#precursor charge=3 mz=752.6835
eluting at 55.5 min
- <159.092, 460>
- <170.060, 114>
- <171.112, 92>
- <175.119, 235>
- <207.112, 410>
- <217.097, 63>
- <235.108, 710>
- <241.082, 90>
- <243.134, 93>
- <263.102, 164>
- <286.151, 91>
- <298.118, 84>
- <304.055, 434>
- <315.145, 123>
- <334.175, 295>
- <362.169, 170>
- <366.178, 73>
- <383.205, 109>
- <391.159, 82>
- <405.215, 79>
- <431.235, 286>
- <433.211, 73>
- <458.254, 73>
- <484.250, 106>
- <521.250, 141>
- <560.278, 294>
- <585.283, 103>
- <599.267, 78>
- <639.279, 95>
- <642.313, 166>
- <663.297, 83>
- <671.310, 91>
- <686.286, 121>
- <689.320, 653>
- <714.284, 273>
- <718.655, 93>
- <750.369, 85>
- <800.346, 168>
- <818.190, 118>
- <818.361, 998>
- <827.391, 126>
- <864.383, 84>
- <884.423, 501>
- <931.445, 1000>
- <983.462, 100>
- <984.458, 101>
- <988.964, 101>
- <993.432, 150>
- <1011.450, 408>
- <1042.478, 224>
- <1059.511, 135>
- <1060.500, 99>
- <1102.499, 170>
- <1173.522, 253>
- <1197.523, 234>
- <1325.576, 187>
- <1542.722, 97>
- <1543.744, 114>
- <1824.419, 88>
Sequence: FDQADHPSLWQLEEEQQR - very high, 99%
Chemical formula: C98H142N28O34
Monoisotopic mass: 2255.0243 Da
Precursor mass error: +1.9 ppm
Protein match: Ubiquinol cytochrome c oxidoreductase, putative (TGME49_320220, A0A125YZC1)
Residues: 185-202
Stretches of unproven order: F1-D2, A4-H6, P7-L9
Labelled peaks:
y1 175.119
y3 431.235
y4 560.278
y5 689.320
y6 818.361
y7 931.445
y8 1059.511
b2 263.102
b3 391.159
b6 714.284
b9 1011.450
b10 1197.523
b10++ 599.267
b11 1325.576
b11++ 663.297
y2-NH3 286.151
y5-H2O 671.310
y6-H2O 800.346
y8-NH3 1042.478
y8-H2O++ 521.250
y16-NH3++ 988.964
b9-H2O 993.432
a2 235.108
a6 686.286
internal LE 243.134
internal WQ 315.145
immonium W 159.092

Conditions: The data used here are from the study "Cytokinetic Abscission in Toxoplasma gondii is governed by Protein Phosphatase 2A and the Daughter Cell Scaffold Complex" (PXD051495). Origin (species): Toxoplasma gondii. Parasite lysates immunoprecipitated with anti-Ty or anti-myc on protein A beads; iST kit (IP) or urea/trypsin in-solution digestion (input); nanoLC C18 90 min gradient, Q Exactive HF, data-dependent HCD. Peptides were produced with trypsin as the protease. Which instrument? Q Exactive HF.